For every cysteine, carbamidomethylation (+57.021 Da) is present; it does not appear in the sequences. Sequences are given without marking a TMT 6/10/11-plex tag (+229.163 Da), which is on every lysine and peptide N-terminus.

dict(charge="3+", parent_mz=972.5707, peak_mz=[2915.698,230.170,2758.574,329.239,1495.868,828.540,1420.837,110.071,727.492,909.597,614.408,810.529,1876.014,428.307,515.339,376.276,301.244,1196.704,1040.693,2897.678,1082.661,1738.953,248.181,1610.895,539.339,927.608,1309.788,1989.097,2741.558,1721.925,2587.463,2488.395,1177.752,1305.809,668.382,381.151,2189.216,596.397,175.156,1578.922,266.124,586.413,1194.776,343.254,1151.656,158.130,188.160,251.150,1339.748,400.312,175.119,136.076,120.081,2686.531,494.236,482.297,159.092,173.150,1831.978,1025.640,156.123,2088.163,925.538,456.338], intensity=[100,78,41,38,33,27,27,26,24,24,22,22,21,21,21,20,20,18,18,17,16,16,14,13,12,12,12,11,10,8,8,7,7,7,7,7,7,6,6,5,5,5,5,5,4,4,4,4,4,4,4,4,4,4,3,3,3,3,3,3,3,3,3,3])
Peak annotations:
| m/z | ion |
|---|---|
| 2915.698 | prec+ |
| 230.170 | whole tag |
| 329.239 | b(1)+ |
| 1495.868 | y(8)+ |
| 828.540 | b(6)+ |
| 1420.837 | b(11)+ |
| 110.071 | immonium H |
| 727.492 | b(5)+ |
| 909.597 | b(7)-H2O+ |
| 614.408 | b(4)+ |
| 810.529 | b(6)-H2O+ |
| 1876.014 | y(11)+ |
| 428.307 | b(2)+ |
| 515.339 | b(3)+ |
| 376.276 | y(1)+ |
| 301.244 | a(1)+ |
| 1196.704 | y(6)+ |
| 1040.693 | b(8)+ |
| 1082.661 | y(5)+ |
| 1738.953 | y(10)+ |
| 1610.895 | y(9)+ |
| 539.339 | y(2)+ |
| 927.608 | b(7)+ |
| 1309.788 | y(7)+ |
| 1989.097 | y(12)+ |
| 1721.925 | y(10)-NH3+ |
| 2587.463 | y(18)+ |
| 2488.395 | y(17)+ |
| 1177.752 | b(9)+ |
| 1305.809 | b(10)+ |
| 668.382 | y(3)+ |
| 381.151 | int HQD |
| 2189.216 | y(14)+ |
| 596.397 | b(4)-H2O+ |
| 266.124 | int HQ |
| 586.413 | a(4)+ |
| 1151.656 | y(15)++ |
| 251.150 | int LH |
| 400.312 | a(2)+ |
| 136.076 | immonium Y |
| 494.236 | int LHQD |
| 159.092 | immonium W |
| 1025.640 | y(4)+ |
| 2088.163 | y(13)+ |
Plausible peptides:
#1 VVSVLTVLHQDWLNGKEYK (prob. 0.99)
Formula: C127[13C]12H222N29[15N]3O35; Theoretical neutral mass: 2914.6889 Da; Precursor mass error: +0.5 ppm; Intensity explained: 84%; Backbone bonds with an ion: 18 of 18; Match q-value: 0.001; Neutral mass: 2914.690 Da; Residues the ladder does not order: none

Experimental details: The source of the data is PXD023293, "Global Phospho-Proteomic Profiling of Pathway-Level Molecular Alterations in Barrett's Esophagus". The sample was sourced from Homo sapiens. Digested with trypsin. Mass spectrometer: Q Exactive HF-X. Processing: isotope clusters collapsed and converted to charge 1; other peaks left as measured.